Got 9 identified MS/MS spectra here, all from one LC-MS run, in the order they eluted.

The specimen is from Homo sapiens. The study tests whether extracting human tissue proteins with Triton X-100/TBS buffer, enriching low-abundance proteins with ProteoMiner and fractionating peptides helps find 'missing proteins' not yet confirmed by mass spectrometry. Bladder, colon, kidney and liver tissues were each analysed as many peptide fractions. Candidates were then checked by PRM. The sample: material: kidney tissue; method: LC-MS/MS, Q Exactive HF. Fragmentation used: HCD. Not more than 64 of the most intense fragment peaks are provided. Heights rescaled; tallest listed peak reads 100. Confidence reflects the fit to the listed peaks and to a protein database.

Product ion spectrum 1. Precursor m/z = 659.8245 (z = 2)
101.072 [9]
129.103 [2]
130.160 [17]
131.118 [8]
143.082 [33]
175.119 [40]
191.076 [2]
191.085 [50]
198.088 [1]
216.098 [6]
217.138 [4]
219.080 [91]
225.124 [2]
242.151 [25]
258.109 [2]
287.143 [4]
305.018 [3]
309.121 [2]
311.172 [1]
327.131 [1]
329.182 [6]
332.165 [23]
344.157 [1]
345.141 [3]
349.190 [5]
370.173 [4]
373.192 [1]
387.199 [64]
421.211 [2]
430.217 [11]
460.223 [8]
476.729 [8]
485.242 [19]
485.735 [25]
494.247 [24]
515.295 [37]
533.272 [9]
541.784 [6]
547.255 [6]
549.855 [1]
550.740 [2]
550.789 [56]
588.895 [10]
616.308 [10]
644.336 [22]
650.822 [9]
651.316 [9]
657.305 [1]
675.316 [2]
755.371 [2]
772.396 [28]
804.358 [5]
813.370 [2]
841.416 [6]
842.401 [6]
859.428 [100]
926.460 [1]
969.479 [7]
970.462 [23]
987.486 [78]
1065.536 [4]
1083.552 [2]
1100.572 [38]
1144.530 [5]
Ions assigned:
175.119  y1
387.199  y3
515.295  y4
644.336  y5
772.396  y6
859.428  y7
430.217  y7^2
987.486  y8
494.247  y8^2
1100.572  y9
550.789  y9^2
616.308  y10^2
219.080  b2
332.165  b3
460.223  b4
547.255  b5
675.316  b6
804.358  b7
1144.530  b10
370.173  y3-NH3
755.371  y6-NH3
841.416  y7-H2O
842.401  y7-NH3
421.211  y7-H2O^2
969.479  y8-H2O
970.462  y8-NH3
485.242  y8-H2O^2
485.735  y8-NH3^2
1083.552  y9-NH3
541.784  y9-H2O^2
657.305  b6-H2O
191.085  a2
650.822  p-H2O^2
651.316  p-NH3^2
198.088  internal QS-H2O
216.098  internal QS
242.151  internal IQ
258.109  internal QE
311.172  internal IQS-H2O
327.131  internal SQE-H2O
329.182  internal IQS
344.157  internal QSQ
345.141  internal SQE
373.192  internal MIQ
101.072  Q immonium
Likeliest peptide: SMIQSQEKPDR - 0.99
Molecular formula: C53H91N17O20S; Share of listed intensity explained: 88%; Measured neutral mass: 1317.634 Da

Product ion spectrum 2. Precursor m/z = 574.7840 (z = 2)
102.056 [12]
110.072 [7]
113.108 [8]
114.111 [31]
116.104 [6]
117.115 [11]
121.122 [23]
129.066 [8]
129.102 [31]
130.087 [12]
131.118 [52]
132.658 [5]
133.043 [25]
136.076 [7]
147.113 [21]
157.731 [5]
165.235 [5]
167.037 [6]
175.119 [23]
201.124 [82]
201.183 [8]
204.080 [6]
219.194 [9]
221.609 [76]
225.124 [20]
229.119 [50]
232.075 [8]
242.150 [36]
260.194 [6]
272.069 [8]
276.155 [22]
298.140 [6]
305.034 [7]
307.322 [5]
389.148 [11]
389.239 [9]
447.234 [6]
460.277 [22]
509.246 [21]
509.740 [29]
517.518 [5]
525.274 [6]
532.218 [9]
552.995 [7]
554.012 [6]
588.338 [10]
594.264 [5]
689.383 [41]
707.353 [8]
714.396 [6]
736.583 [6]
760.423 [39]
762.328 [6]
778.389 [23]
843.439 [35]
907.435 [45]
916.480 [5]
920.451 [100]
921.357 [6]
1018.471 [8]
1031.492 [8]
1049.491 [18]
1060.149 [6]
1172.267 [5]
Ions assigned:
147.113  y1
276.155  y2
389.239  y3
460.277  y4
588.338  y5
689.383  y6
760.423  y7
920.451  y8
1049.491  y9
229.119  b2
389.148  b3
129.102  y1-H2O
130.087  y1-NH3
1031.492  y9-H2O
201.124  a2
102.056  E immonium
133.043  C(cam) immonium
Likeliest peptide: VEC(cam)ATQALEK - 0.99
Molecular formula: C47H81N13O18S; Share of listed intensity explained: 44%; Measured neutral mass: 1147.553 Da

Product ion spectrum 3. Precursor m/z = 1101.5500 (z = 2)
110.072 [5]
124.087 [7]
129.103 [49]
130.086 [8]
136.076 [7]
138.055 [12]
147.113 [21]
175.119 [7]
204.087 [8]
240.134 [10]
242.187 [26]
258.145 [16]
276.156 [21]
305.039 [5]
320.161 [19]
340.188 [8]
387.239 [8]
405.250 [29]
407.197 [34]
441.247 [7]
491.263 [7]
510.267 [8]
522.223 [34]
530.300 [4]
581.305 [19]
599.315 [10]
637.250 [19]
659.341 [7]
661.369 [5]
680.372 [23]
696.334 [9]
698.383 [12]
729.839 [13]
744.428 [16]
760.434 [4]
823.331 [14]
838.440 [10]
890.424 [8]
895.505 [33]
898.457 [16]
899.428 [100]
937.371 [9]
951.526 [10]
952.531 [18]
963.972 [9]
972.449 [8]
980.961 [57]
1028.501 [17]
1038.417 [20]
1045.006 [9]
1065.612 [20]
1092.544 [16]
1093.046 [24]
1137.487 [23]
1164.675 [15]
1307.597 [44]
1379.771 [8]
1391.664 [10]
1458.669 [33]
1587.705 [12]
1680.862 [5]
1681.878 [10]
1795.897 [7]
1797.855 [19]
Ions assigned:
147.113  y1
276.156  y2
407.197  y3
522.223  y4
637.250  y5
823.331  y6
937.371  y7
1038.417  y8
1458.669  y12
729.839  y12^2
1587.705  y13
1797.855  y15
899.428  y15^2
980.961  y16^2
1045.006  y17^2
242.187  b2
405.250  b3
744.428  b6
1164.675  b10
1379.771  b12
1680.862  b14
1795.897  b15
898.457  b15^2
963.972  b16^2
1028.501  b17^2
129.103  y1-H2O
130.086  y1-NH3
258.145  y2-H2O
890.424  y15-H2O^2
972.449  y16-NH3^2
387.239  b3-H2O
1092.544  p-H2O^2
1093.046  p-NH3^2
340.188  internal PIE
110.072  H immonium
136.076  Y immonium
Likeliest peptide: LKYPIEHGIITNWDDMEK - 0.99
Molecular formula: C100H152N24O30S; Share of listed intensity explained: 67%; Measured neutral mass: 2201.085 Da

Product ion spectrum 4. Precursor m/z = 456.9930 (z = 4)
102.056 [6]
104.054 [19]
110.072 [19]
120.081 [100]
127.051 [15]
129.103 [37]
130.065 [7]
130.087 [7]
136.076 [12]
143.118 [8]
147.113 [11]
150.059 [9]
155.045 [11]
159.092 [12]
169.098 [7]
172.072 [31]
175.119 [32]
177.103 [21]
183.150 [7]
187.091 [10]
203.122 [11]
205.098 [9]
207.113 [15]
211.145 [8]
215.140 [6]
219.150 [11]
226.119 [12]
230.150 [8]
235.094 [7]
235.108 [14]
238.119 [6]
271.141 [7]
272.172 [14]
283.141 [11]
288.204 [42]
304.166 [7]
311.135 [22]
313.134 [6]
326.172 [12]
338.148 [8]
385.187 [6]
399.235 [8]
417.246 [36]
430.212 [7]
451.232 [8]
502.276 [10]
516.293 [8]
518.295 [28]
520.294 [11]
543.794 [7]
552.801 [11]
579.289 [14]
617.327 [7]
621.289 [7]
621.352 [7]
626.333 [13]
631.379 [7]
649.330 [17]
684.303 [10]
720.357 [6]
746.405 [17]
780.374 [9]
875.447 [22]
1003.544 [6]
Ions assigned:
175.119  y1
288.204  y2
417.246  y3
518.295  y4
631.379  y5
746.405  y6
875.447  y7
1003.544  y8
502.276  y8^2
552.801  y9^2
626.333  y10^2
172.072  b2
271.141  b3
399.235  y3-H2O
543.794  y9-H2O^2
617.327  y10-H2O^2
155.045  b2-NH3
311.135  b4-NH3
177.103  internal GF-CO
205.098  internal GF
215.140  internal LT
230.150  internal TK
304.166  internal VGF
451.232  internal GFVF
102.056  E immonium
120.081  F immonium
Likeliest peptide: GNVGFVFTKEDLTEIR - 0.99
Molecular formula: C82H129N21O26; Share of listed intensity explained: 54%; Measured neutral mass: 1823.943 Da

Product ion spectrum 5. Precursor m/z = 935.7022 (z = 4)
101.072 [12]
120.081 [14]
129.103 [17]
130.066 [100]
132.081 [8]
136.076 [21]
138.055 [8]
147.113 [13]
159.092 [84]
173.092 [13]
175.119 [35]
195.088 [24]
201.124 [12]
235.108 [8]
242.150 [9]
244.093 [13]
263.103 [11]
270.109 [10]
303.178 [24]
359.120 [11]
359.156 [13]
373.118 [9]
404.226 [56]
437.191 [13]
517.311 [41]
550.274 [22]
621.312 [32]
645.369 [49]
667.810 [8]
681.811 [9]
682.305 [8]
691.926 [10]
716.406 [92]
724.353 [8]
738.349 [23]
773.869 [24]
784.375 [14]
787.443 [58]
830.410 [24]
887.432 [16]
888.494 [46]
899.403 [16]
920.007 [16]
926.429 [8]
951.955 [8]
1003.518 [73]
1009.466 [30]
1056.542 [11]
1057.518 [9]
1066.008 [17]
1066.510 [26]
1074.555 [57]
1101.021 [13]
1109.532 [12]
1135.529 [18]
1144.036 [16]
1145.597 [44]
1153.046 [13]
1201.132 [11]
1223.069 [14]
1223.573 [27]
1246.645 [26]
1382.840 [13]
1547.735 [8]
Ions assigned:
175.119  y1
303.178  y2
404.226  y3
517.311  y4
645.369  y5
716.406  y6
787.443  y7
888.494  y8
1003.518  y9
1074.555  y10
1145.597  y11
1246.645  y12
1056.542  y10-H2O
173.092  internal TA
201.124  internal LS
235.108  internal AY
242.150  internal QI
244.093  internal NE
359.120  internal NED
359.156  internal TAAD
101.072  Q immonium
120.081  F immonium
136.076  Y immonium
159.092  W immonium
Likeliest peptide: YNQFAYDGKDYIALNEDLSSWTAADTAAQITQR - 0.90
Molecular formula: C165H243N43O57; Share of listed intensity explained: 54%; Measured neutral mass: 3738.780 Da

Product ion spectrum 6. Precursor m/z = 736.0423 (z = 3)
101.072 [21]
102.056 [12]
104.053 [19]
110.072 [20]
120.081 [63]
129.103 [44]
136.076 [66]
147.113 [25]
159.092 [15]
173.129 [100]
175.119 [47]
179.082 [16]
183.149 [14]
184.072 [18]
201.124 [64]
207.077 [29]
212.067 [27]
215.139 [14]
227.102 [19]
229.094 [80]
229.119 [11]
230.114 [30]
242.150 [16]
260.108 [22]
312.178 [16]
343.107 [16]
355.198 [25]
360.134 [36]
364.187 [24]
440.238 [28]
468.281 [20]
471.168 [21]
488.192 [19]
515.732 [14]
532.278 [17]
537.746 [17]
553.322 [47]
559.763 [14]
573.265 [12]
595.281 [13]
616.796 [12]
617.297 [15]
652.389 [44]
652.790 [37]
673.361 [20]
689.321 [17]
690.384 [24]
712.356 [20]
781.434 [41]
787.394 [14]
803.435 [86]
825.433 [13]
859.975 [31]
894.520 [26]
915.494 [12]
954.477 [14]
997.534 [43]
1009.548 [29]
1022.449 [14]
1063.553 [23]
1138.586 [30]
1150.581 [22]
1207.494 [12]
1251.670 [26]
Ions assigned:
175.119  y1
312.178  y2
440.238  y3
553.322  y4
652.389  y5
781.434  y6
894.520  y7
1009.548  y8
1138.586  y9
1251.670  y10
690.384  y11^2
803.435  y13^2
859.975  y14^2
229.094  b2
360.134  b3
488.192  b4
915.494  y15-NH3^2
212.067  b2-NH3
343.107  b3-NH3
471.168  b4-NH3
201.124  internal DL-CO
227.102  internal PE
229.119  internal DL
242.150  internal QI
260.108  internal MQ
355.198  internal PEK
468.281  internal IPEK
712.356  internal PEKLED
101.072  Q immonium
102.056  E immonium
104.053  M immonium
110.072  H immonium
Likeliest peptide: NNMQIPEKLEDLEVIQHR - 0.90
Molecular formula: C94H156N28O31S; Share of listed intensity explained: 54%; Measured neutral mass: 2205.105 Da

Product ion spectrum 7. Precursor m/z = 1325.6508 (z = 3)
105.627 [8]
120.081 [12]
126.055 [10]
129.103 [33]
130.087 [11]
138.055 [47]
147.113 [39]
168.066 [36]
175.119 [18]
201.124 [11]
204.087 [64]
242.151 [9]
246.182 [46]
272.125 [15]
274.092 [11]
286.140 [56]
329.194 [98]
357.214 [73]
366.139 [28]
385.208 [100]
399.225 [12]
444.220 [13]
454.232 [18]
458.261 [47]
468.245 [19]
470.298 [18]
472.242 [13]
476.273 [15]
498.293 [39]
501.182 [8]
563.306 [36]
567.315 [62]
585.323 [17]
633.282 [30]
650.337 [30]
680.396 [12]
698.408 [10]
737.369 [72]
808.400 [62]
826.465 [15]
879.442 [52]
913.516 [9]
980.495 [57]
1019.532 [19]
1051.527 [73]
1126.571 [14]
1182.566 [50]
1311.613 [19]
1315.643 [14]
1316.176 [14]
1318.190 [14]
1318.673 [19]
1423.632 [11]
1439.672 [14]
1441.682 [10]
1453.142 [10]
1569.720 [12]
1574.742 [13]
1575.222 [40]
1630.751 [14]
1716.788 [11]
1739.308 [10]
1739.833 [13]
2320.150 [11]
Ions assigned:
147.113  y1
476.273  y4
563.306  y5
650.337  y6
737.369  y7
808.400  y8
879.442  y9
980.495  y10
1051.527  y11
1182.566  y12
1311.613  y13
826.465  b6
129.103  y1-H2O
130.087  y1-NH3
458.261  y4-H2O
357.214  internal DIK
399.225  internal VALD
120.081  F immonium
Likeliest peptide: (carb)-EREIVRDIKEKLC(cam)YVALDFENEMATAASSSSLEK - 0.85
Molecular formula: C169H276N46O60S2; Share of listed intensity explained: 39%; Measured neutral mass: 3973.931 Da

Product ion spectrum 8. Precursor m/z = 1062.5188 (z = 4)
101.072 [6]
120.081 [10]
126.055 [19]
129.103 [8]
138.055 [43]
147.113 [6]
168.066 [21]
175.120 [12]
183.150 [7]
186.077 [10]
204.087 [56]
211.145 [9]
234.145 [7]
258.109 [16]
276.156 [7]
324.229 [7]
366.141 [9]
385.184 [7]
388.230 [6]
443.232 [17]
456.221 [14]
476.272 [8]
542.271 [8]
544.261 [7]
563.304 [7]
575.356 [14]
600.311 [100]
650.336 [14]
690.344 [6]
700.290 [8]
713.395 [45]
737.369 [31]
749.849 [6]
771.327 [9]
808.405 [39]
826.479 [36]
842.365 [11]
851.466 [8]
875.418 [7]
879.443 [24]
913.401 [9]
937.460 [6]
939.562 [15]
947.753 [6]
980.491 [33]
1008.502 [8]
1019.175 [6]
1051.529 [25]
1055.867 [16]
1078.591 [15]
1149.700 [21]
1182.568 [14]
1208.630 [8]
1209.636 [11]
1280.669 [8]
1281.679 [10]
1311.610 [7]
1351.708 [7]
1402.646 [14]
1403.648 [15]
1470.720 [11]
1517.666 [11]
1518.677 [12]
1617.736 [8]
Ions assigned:
147.113  y1
276.156  y2
476.272  y4
563.304  y5
650.336  y6
737.369  y7
808.405  y8
879.443  y9
980.491  y10
1051.529  y11
1182.568  y12
1311.610  y13
129.103  y1-H2O
120.081  F immonium
Likeliest peptide: (ac)-TTAEREIVRDIKEKLC(cam)YVALDFENEMATAASSSSLEK - 0.90
Molecular formula: C181H296N48O65S2; Share of listed intensity explained: 24%; Measured neutral mass: 4246.046 Da

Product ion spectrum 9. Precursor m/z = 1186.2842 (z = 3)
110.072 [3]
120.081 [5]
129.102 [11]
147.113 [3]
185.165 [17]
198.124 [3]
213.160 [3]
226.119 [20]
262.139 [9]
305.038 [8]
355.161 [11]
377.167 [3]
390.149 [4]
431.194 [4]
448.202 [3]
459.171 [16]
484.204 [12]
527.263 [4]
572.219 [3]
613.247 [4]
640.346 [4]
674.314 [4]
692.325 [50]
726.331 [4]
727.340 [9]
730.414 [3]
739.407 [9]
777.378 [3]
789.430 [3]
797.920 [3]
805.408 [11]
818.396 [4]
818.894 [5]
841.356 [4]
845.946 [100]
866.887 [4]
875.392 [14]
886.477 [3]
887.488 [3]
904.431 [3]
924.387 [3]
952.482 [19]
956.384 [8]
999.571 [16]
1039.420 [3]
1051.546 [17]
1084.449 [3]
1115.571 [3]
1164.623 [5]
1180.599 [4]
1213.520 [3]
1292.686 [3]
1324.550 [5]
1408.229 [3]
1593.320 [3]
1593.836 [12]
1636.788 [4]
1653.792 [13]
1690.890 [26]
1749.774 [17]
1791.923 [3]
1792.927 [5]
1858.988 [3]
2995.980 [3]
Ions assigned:
147.113  y1
262.139  y2
377.167  y3
448.202  y4
692.325  y6
805.408  y7
952.482  y8
1051.546  y9
1164.623  y10
1292.686  y11
1593.836  y14
1690.890  y15
845.946  y15^2
1791.923  y16
213.160  b2
129.102  y1-H2O
674.314  y6-H2O
185.165  a2
198.124  internal PQ-CO
226.119  internal PQ
355.161  internal PQE
431.194  internal PFAD
484.204  internal PQEE
527.263  internal PPGFQ
613.247  internal PQEEE
640.346  internal PPGFQL
726.331  internal PQEEEL
120.081  F immonium
727.340  internal PQEEEL isotope
1792.927  y16 isotope
Likeliest peptide: LVPQEEELDDQKIQVTPPGFQLVFLPFADDK via the M+1 peak - 0.90
Molecular formula: C164H251N37O51; Share of listed intensity explained: 67%; Measured neutral mass: 3555.831 Da (M+1 peak)